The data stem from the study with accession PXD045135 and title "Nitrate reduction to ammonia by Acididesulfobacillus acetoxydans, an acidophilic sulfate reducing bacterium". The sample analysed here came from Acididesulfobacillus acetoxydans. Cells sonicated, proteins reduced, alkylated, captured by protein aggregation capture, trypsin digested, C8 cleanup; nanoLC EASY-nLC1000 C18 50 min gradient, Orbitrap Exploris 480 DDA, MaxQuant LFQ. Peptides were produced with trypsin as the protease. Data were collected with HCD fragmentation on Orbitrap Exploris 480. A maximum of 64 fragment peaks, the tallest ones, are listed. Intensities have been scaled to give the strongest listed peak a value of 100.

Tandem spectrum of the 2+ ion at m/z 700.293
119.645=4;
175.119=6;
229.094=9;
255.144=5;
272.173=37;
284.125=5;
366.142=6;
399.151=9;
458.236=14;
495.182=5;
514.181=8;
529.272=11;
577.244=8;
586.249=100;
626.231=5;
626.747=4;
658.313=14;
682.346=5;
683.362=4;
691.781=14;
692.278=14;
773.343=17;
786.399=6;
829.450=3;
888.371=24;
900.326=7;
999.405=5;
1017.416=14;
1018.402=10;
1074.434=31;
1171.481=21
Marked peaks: 586.249 -> y(11)²⁺; 272.173 -> y(2); 1074.434 -> y(10); 888.371 -> y(8); 1171.481 -> y(11); 773.343 -> y(7); 458.236 -> y(4); 1017.416 -> y(9); 692.278 -> precursor-NH3²⁺ 13C; 691.781 -> precursor-NH3²⁺; 658.313 -> y(6); 529.272 -> y(5); 229.094 -> b(3); 399.151 -> int(PGED); 577.244 -> y(11)-H2O²⁺; 514.181 -> int(PGEDD); 366.142 -> b(5)-NH3; 175.119 -> y(1); 284.125 -> int(PGE); 495.182 -> b(6)-NH3; 255.144 -> y(2)-NH3; 999.405 -> y(9)-H2O
Candidates, best first:
* GGNPGEDDEAGEPR	0.99
Molecular formula: C54H82N18O26
Calculated monoisotopic mass: 1398.5648 Da
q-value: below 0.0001
Source protein: Imidazoleglycerol-phosphate dehydratase (hisB, A0A8S0W4G6)
Organism: Acididesulfobacillus acetoxydans
Neutral mass: 1398.571 Da
Residues whose order the peaks leave open: G1-N3, G11-E12